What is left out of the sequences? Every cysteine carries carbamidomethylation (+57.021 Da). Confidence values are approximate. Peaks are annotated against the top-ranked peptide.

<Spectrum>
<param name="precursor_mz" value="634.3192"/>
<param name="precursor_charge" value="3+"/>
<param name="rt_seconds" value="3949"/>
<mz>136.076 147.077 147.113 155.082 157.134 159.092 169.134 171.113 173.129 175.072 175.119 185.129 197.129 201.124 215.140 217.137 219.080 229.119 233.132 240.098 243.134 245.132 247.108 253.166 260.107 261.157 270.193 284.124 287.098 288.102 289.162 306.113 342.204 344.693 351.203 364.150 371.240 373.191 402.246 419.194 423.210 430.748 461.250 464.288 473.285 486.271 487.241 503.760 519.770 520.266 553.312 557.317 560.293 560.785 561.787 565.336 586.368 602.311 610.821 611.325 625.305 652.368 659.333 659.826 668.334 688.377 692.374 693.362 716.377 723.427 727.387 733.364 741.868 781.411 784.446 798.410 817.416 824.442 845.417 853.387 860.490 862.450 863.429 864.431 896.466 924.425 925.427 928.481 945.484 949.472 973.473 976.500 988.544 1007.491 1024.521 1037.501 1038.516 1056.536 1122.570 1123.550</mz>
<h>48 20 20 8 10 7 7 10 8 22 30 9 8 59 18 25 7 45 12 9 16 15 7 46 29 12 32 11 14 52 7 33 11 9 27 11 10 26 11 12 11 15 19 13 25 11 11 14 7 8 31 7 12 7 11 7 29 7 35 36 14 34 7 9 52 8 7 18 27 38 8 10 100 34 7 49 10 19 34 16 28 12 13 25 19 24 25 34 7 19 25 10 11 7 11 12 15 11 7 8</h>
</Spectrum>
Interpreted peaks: 147.113 -> y1 +K, 351.203 -> y3 +GF, 464.288 -> y4 +I, 565.336 -> y5 +T, 652.368 -> y6 +S, 781.411 -> y7 +E, 928.481 -> y8 +F, 1056.536 -> y9 +Q, 270.193 -> b2 +IR, 553.312 -> b5 +PGE, 716.377 -> b6 +Y, 845.417 -> b7 +E, 423.210 -> b7(2+), 973.473 -> b8 +Q, 487.241 -> b8(2+), 519.770 -> y9-H2O(2+), 253.166 -> b2-NH3, 175.119 -> b3-H2O(2+), 688.377 -> a6, 945.484 -> a8, 284.124 -> internal PGE, 364.150 -> internal FES, 136.076 -> imm. Y, 520.266 -> y9-H2O(2+)+i
Candidate peptides:
- IRPGEYEQFESTIGFK (confidence 90%)
Formula: C87H129N21O27
Mass error: -0.5 ppm
Probable second peptide in the scan: SSMLFDTMQHHLALNR/3 at m/z 634.31, with 175.072 -> b2, 289.162 -> y2, 306.113 -> b3, 402.246 -> y3, 419.194 -> b4, 473.285 -> y4, 586.368 -> y5, 723.427 -> y6, 860.490 -> y7, 988.544 -> y8

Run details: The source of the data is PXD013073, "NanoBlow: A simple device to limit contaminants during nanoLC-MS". Origin (species): Mus musculus. Sample conditions: material: brain tryptic digest; dose: 100 ng peptide injected. The digesting enzyme was trypsin. Instrument used: Q Exactive. Fragmentation used: HCD.